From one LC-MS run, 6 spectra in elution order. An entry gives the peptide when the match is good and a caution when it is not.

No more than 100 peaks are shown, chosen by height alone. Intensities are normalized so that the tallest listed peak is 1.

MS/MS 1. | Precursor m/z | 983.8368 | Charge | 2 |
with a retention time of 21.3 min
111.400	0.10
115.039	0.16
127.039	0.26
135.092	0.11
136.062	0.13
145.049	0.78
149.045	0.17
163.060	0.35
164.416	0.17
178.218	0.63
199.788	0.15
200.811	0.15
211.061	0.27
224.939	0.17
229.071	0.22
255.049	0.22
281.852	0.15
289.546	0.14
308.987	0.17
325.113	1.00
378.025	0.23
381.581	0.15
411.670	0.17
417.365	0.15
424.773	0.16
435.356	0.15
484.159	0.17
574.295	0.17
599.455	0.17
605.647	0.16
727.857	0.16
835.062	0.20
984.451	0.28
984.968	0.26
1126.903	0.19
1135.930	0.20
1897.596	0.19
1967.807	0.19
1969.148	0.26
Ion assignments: none made
Best candidate: none found
Precursor neutral mass: 1965.659 Da

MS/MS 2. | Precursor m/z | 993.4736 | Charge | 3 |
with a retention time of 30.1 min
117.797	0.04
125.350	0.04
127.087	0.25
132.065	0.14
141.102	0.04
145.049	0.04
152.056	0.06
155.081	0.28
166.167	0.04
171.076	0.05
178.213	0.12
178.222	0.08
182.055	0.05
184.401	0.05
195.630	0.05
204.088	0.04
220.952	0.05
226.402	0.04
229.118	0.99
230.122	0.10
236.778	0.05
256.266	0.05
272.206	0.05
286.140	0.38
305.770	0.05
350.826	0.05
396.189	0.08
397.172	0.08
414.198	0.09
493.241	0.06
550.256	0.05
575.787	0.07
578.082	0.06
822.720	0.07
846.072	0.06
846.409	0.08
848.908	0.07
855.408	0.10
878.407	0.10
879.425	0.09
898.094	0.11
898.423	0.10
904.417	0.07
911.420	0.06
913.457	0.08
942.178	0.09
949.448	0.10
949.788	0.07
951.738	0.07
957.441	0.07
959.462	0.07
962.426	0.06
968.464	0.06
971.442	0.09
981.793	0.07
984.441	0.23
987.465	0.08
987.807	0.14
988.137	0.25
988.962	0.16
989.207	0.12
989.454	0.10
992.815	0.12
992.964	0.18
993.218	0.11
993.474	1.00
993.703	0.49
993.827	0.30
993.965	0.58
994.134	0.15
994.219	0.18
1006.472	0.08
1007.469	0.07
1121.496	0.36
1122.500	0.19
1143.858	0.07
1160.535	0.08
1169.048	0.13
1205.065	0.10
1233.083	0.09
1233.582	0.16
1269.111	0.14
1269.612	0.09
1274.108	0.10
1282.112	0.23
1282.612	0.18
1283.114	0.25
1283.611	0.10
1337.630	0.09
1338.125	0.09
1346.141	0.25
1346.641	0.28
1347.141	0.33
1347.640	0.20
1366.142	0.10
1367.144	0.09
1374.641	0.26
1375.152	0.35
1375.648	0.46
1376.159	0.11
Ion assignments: none made
Best candidate: no peptide assigned
Precursor neutral mass: 2977.399 Da

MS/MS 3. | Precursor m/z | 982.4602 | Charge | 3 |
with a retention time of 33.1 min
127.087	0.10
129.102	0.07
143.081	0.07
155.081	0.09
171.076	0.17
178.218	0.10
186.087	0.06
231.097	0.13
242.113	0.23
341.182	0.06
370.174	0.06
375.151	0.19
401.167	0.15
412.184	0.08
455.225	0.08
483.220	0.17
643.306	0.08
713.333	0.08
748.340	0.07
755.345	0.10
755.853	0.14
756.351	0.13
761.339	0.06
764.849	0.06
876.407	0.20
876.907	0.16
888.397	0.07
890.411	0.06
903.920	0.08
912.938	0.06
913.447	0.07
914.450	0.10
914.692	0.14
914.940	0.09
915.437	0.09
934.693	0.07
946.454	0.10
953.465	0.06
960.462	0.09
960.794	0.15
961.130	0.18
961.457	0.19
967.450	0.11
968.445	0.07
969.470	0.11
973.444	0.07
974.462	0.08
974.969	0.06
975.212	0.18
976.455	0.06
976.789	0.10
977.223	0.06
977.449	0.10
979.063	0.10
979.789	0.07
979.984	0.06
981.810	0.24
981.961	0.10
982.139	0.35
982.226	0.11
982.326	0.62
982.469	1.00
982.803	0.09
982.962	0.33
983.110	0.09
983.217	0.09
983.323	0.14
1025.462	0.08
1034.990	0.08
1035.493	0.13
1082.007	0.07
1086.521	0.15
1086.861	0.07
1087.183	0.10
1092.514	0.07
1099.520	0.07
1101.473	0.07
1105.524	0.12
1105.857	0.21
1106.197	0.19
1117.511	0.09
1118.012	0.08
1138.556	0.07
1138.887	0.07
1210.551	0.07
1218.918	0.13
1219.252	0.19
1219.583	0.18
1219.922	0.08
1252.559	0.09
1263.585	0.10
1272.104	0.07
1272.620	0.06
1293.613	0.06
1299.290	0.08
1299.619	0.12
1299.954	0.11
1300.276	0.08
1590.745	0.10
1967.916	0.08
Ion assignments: none made
Best candidate: no reliable match
Precursor neutral mass: 2944.359 Da

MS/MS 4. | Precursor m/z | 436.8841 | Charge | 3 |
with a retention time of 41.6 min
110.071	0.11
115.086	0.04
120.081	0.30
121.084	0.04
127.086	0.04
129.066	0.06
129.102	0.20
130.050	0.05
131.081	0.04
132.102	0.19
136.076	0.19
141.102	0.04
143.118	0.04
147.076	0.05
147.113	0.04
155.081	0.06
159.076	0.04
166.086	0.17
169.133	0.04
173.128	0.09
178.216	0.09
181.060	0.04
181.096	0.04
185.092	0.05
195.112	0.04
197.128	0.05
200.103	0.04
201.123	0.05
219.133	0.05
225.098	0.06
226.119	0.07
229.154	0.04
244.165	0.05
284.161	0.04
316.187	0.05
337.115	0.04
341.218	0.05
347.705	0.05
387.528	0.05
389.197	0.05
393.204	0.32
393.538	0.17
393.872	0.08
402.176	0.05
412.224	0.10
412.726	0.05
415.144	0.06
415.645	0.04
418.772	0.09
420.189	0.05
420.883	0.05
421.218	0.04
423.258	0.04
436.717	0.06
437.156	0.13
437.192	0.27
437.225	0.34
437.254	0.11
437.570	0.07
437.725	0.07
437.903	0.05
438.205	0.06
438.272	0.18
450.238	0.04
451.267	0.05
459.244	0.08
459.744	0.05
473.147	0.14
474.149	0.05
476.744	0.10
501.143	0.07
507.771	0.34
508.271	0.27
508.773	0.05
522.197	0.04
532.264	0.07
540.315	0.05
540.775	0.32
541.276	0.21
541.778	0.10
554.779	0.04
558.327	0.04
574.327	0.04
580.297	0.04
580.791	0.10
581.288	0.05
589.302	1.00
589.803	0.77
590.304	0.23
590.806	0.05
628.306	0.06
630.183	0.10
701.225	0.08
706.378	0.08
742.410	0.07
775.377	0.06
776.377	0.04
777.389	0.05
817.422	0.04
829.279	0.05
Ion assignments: 347.71 is y(5)^2+ | 412.22 is y(6)^2+ | 476.74 is y(7)^2+ | 540.78 is y(8)^2+ | 589.30 is y(9)^2+ | 393.20 is y(9)^3+ | 532.26 is y(8)-NH3^2+ | 580.30 is y(9)-H2O^2+ | 580.79 is y(9)-NH3^2+ | 136.08 is Y immonium | 393.54 is y(9)^3+ 13C | 393.87 is y(9)^3+ 13C2 | 412.73 is y(6)^2+ 13C | 541.28 is y(8)^2+ 13C | 541.78 is y(8)^2+ 13C2 | 581.29 is y(9)-NH3^2+ 13C | 589.80 is y(9)^2+ 13C | 590.30 is y(9)^2+ 13C2 | 590.81 is y(9)^2+ 13C3
Best candidate: MPQEERLSRY
Probability: 0.98
Modifications: none; Precursor neutral mass: 1307.630 Da; Stretches of unproven order: R6-Y10

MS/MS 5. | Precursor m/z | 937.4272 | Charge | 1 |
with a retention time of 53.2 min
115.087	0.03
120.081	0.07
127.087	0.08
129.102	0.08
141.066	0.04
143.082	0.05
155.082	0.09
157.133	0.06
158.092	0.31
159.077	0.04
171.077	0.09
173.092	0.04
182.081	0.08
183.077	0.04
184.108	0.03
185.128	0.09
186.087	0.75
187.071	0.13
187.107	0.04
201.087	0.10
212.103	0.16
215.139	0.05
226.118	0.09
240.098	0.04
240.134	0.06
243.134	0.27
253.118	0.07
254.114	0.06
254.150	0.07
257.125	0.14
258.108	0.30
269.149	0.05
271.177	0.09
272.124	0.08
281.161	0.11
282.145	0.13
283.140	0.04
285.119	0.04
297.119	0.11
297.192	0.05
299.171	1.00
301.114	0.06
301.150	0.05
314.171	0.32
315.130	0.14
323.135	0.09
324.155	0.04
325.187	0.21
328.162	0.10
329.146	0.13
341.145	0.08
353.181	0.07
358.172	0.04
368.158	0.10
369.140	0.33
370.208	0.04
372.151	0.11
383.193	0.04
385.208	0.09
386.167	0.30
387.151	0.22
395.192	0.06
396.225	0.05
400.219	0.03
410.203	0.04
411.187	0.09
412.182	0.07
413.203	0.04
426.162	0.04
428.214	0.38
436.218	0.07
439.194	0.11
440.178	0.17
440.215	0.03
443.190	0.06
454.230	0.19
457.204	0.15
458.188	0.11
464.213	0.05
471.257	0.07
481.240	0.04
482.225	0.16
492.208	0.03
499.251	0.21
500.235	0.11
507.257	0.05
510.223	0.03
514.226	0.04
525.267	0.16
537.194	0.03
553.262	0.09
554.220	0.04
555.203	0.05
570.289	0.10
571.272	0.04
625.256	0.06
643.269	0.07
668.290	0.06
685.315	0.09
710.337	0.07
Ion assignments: 182.08 is y(1) | 253.12 is y(2) | 510.22 is y(5) | 186.09 is b(2) | 299.17 is b(3) | 428.21 is b(4) | 499.25 is b(5) | 570.29 is b(6) | 685.32 is b(7) | 492.21 is y(5)-H2O | 410.20 is b(4)-H2O | 411.19 is b(4)-NH3 | 481.24 is b(5)-H2O | 482.23 is b(5)-NH3 | 553.26 is b(6)-NH3 | 668.29 is b(7)-NH3 | 158.09 is a(2) | 271.18 is a(3) | 400.22 is a(4) | 471.26 is a(5) | 254.11 is internal-EAA-H2O | 258.11 is internal-AAD | 272.12 is internal-EAA | 314.17 is internal-AIE | 329.15 is internal-AADA | 385.21 is internal-AIEA | 387.15 is internal-EAAD
Best candidate: NAIEAADAY
Probability: 0.95
Modifications: none; Precursor neutral mass: 936.420 Da; Stretches of unproven order: N1-A2

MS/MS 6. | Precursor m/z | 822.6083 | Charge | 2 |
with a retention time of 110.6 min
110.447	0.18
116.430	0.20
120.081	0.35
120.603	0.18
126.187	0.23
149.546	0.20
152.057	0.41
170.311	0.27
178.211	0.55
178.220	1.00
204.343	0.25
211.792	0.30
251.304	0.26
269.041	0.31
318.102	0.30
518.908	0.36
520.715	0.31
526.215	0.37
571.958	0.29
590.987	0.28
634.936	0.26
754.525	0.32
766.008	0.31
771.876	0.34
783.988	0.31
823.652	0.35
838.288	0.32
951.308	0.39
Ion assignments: none made
Best candidate: unknown
Precursor neutral mass: 1643.202 Da

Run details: The sample was taken from Homo sapiens. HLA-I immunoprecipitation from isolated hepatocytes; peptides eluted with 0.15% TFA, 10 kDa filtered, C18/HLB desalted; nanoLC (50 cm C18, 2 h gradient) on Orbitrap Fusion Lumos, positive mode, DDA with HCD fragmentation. Conditions of this sample: extract: HLA-I bound peptides (immunoprecipitation). Peptides analyzed as is, no protease digest. MS instrument: Orbitrap Fusion Lumos | fragmentation: HCD.